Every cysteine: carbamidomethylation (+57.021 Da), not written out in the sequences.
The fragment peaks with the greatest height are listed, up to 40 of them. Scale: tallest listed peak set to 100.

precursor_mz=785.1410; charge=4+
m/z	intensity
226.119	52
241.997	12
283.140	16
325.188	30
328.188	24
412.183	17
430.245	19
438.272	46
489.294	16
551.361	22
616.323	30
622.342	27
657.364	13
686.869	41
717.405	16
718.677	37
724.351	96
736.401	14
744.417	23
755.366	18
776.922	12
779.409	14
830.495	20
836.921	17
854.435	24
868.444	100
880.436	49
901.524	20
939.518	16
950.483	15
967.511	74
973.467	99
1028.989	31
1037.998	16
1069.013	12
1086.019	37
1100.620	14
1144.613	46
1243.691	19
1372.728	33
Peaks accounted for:
ion	m/z
y4	430.245
y5	616.323
y6	744.417
y9	1100.620
y11^2+	657.364
y13^2+	779.409
y14^2+	836.921
y15^2+	880.436
y17^2+	973.467
y19^2+	1086.019
y19^3+	724.351
b3	325.188
b4	438.272
b5	551.361
b8	868.444
b9	967.511
y18-NH3^2+	1028.989
b9-NH3	950.483
a9	939.518
int PQ	226.119
int PQG	283.140
int VEV	328.188
int PQGE	412.183
Peptide candidates:
* IPNLISDDVPQGESDEDNVEVKKWGTPR (very strong, 99%)
Modifications: none | Formula: C135H213N37O49 | Calculated monoisotopic mass: 3136.5313 Da | Mass error: +1.1 ppm | Share of listed intensity explained: 69% | Bond coverage: 14 of 27 | From protein: Serine--tRNA ligase (serS, P61083) | Neutral mass: 3136.535 Da | Residues the ladder does not order: I1-N3, S6-D8, P10-Q11, G12-E13, E16-D17, N18-V19, E20-K22, G25-R28

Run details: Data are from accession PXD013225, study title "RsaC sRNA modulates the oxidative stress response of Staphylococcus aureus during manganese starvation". Origin (species): Staphylococcus aureus. Conditions of this sample: material: cytoplasmic proteins; method: label-free nanoLC-MS/MS. Enzymatic digestion was performed using trypsin.